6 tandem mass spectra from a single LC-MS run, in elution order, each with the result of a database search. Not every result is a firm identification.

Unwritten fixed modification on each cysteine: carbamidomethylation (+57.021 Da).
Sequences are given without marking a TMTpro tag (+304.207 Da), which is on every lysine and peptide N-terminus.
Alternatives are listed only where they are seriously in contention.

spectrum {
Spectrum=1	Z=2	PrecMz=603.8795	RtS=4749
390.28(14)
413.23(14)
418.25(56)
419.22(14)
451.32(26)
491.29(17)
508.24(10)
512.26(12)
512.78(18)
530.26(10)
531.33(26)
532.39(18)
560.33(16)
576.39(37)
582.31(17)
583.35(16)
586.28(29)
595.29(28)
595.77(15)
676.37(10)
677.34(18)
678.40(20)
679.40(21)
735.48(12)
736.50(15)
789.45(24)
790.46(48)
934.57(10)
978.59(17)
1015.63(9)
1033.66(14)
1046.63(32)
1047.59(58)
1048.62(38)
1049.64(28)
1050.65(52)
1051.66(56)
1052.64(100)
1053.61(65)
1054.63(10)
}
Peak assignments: {"676.37": "y6+", "789.45": "y7+", "418.25": "b1+", "531.33": "b2+", "678.40": "b3+", "735.48": "b4+", "512.26": "y5-NH3+", "390.28": "a1+", "419.22": "b1+ iso1"}
Candidate: LLFGPTVR, probability 65%; another sequence or form, probability 35%

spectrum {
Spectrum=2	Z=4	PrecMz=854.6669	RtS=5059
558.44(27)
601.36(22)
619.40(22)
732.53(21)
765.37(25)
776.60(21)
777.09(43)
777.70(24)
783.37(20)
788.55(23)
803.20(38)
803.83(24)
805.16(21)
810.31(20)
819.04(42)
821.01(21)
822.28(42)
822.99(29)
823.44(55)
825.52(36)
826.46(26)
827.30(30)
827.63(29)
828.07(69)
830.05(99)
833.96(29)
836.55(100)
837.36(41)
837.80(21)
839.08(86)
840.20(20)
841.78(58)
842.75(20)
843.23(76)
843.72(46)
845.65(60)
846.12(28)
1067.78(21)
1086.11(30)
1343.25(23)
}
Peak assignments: -
Candidate: no confident match

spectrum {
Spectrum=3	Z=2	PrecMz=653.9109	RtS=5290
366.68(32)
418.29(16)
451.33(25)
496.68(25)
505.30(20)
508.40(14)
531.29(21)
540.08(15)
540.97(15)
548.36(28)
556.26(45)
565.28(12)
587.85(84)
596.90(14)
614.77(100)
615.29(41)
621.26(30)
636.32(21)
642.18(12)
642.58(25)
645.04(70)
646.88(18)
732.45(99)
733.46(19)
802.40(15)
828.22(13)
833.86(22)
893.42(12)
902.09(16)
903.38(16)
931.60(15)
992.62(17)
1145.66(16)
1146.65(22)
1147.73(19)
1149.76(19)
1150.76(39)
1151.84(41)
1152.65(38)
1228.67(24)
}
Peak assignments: -
Candidate: unassigned

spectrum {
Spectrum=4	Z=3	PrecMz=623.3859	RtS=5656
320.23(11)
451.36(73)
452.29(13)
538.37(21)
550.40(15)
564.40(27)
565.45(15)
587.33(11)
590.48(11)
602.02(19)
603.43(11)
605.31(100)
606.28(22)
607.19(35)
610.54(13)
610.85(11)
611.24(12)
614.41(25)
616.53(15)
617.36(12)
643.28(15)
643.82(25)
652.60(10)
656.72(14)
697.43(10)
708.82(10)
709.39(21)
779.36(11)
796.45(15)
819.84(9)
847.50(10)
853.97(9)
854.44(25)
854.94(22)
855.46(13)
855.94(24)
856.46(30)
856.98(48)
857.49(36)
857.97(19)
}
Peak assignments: -
Candidate: unknown

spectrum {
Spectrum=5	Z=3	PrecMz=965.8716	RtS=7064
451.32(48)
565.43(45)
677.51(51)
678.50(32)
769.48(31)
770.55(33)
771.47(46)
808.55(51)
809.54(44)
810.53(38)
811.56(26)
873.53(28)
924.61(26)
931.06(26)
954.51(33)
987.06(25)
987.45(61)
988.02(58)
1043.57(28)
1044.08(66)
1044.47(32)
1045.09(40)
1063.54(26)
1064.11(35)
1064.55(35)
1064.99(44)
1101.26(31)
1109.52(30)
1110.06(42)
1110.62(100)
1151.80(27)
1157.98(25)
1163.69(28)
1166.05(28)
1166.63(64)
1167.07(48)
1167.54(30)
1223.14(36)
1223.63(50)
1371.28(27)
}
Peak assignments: -
Candidate: not identified

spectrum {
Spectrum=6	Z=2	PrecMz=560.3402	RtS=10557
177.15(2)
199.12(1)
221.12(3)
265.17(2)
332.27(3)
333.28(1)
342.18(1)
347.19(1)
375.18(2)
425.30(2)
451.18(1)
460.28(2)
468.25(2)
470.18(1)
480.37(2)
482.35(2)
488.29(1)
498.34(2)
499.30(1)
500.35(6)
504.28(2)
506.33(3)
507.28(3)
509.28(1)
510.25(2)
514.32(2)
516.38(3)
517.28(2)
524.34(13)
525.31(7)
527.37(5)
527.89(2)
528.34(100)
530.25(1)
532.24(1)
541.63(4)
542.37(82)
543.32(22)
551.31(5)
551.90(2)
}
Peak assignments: -
Candidate: unknown

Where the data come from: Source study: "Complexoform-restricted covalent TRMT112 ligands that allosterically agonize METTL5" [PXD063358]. The sample originates from Homo sapiens. Experimental condition: strain: Ramos; material: cells; extract: streptavidin enrichment of probe-labelled proteins (protein-directed ABPP); method: TMT multiplex, MS3, Orbitrap; multiplexed conditions: DMSO or competitors FWG-1A, FWG-1B, FWG-2A, FWG-2B (50 µM, 3 h) followed by alkyne probes FWG-3A, FWG-3B, FWG-4A, FWG-4B (10 µM, 1 h); fraction: 01. Protease used: trypsin. The method of fragmentation was CID. MS2 resolution: low (0.5 m/z tolerance).